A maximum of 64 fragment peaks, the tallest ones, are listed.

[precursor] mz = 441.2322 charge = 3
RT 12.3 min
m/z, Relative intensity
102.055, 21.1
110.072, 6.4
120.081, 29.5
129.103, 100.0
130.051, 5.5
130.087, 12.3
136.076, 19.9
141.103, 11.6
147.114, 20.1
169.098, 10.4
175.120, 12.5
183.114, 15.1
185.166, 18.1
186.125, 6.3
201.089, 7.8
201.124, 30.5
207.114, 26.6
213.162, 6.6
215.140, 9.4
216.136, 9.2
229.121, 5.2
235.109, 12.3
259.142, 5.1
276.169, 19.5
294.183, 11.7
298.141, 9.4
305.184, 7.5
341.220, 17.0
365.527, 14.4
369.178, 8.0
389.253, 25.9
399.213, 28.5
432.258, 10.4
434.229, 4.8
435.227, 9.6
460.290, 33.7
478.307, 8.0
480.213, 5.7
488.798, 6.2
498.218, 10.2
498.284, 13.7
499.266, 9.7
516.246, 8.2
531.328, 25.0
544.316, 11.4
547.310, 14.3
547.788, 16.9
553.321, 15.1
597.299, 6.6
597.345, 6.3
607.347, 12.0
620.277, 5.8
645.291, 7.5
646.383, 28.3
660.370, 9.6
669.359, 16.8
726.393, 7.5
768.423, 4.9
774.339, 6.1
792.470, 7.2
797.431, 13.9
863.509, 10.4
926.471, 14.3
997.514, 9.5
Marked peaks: y1+ +R (175.120), y2+ +T (276.169), y3+ +I (389.253), y4+ +A (460.290), y5+ +A (531.328), y6+ +E (660.370), y2-NH3+ (259.142), y3-H2O++ (186.125), b3-NH3+ (369.178), b4-NH3+ (516.246), b5-NH3+ (645.291), b6-NH3+ (774.339), prec-H2O+++ (435.227), Imm-E (102.055), Imm-F (120.081)
Best candidate: QEKFEEAAITR [high]
Calculated monoisotopic mass: 1320.6674 Da; Mass error: +5.6 ppm; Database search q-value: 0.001; Taxon: Acididesulfobacillus acetoxydans; Precursor neutral mass: 1320.675 Da; Stretches of unproven order: Q1-E5
Likely also present: SKELAGKEALFK, charge 3, m/z 440.92; its peaks: y1+ (147.114), b2+ (216.136), y2+ (294.183), y4+ (478.307), y5+ (607.347), y7+ (792.470), y8+ (863.509)

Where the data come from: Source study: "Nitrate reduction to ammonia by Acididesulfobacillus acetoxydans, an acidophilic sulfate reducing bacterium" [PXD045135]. The sample material stems from Acididesulfobacillus acetoxydans. Experimental condition: strain: DSM 29876; material: cells; medium: anoxic basal medium with glycerol and yeast extract; time: mid-exponential phase; treatment: nitrate as electron acceptor (20 mM nitrate). The proteins were cleaved with trypsin. Tandem mass spectra were obtained on Orbitrap Exploris 480 by means of HCD fragmentation.